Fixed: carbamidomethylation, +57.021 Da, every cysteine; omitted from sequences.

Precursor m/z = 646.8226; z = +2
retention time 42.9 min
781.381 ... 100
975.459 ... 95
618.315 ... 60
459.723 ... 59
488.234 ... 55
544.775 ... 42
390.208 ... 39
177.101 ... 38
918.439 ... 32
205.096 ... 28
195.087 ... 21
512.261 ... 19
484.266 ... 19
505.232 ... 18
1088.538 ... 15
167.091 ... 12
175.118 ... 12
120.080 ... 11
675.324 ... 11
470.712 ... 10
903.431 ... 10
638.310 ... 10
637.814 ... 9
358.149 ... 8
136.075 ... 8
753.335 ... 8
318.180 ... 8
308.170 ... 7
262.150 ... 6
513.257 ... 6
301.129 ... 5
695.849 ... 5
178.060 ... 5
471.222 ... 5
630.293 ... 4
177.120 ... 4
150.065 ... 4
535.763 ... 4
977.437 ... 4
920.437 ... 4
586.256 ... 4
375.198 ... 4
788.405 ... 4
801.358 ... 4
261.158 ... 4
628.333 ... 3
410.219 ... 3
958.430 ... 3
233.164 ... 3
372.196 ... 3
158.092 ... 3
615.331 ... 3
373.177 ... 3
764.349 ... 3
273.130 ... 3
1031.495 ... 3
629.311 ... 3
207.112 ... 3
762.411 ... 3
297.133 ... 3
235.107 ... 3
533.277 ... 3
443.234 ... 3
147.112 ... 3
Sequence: GFIGHYLDQSR
Reliability: firm, 99%
PTMs: none; Precursor mass error: -0.2 ppm; Explained intensity: 88%; Bond coverage: 9 of 10; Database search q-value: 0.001; Neutral mass: 1291.631 Da; Specificity: one end was not made by the enzyme; Stretches of unproven order: G1-F2
Identified fragments:
120.080	immonium F
136.075	immonium Y
158.092	y1-NH3
167.091	int(GH-CO)
175.118	y1
177.101	a2
195.087	int(GH)
205.096	b2
233.164	int(FI-CO)
261.158	int(FI)
262.150	y2
301.129	int(HY)
308.170	int(IGH)
318.180	b3
358.149	int(GHY)
372.196	y3-H2O
373.177	y3-NH3
375.198	b4
390.208	y3
459.723	y7²⁺
484.266	a5
488.234	y8²⁺
505.232	y4
512.261	b5
544.775	y9²⁺
618.315	y5
637.814	precursor-H2O²⁺
638.310	precursor-NH3²⁺
675.324	b6
764.349	y6-NH3
781.381	y6
788.405	b7
903.431	b8
918.439	y7
958.430	y8-NH3
975.459	y8
1031.495	b9
1088.538	y9

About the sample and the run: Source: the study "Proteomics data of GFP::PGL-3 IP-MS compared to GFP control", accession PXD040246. The specimen is from Caenorhabditis elegans. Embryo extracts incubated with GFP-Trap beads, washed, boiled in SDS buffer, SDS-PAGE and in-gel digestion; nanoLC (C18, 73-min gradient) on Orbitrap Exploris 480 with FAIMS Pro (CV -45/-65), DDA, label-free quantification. Recorded for this sample: material: embryos; treatment: heat stress (26 °C); extract: GFP-Trap immunoprecipitation. Proteins were cut into peptides with trypsin. The fragmentation method was HCD, and the measurements were made on Orbitrap Exploris 480.